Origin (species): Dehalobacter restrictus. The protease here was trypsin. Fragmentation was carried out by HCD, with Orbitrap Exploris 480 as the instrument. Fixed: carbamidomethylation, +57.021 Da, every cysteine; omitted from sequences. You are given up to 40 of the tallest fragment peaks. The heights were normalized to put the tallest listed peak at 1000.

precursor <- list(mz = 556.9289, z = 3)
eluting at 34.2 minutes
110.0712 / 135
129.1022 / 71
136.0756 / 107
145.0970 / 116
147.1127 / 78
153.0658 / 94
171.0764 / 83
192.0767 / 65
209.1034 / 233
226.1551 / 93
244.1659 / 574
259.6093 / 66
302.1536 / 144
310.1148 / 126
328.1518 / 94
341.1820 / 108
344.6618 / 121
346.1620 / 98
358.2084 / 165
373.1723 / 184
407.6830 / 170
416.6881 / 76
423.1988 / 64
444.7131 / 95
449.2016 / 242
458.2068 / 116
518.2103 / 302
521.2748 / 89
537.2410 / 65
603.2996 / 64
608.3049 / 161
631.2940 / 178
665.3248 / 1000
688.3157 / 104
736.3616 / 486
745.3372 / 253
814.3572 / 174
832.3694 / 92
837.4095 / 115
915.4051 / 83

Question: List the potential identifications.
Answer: AHHGDIGGSTAGSYNPK 99%

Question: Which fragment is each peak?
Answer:
m/z 147.1127: y1
m/z 244.1659: y2
m/z 358.2084: y3
m/z 521.2748: y4
m/z 608.3049: y5
m/z 665.3248: y6
m/z 736.3616: y7
m/z 837.4095: y8
m/z 209.1034: b2
m/z 346.1620: b3
m/z 518.2103: b5
m/z 259.6093: b5++
m/z 631.2940: b6
m/z 688.3157: b7
m/z 344.6618: b7++
m/z 745.3372: b8
m/z 373.1723: b8++
m/z 832.3694: b9
m/z 416.6881: b9++
m/z 129.1022: y1-H2O
m/z 226.1551: y2-H2O
m/z 341.1820: y3-NH3
m/z 328.1518: b3-H2O
m/z 814.3572: b9-H2O
m/z 407.6830: b9-H2O++
m/z 915.4051: b10-H2O
m/z 458.2068: b10-H2O++
m/z 603.2996: a6
m/z 310.1148: int. HGD
m/z 423.1988: int. HGDI
m/z 110.0712: imm. H
m/z 136.0756: imm. Y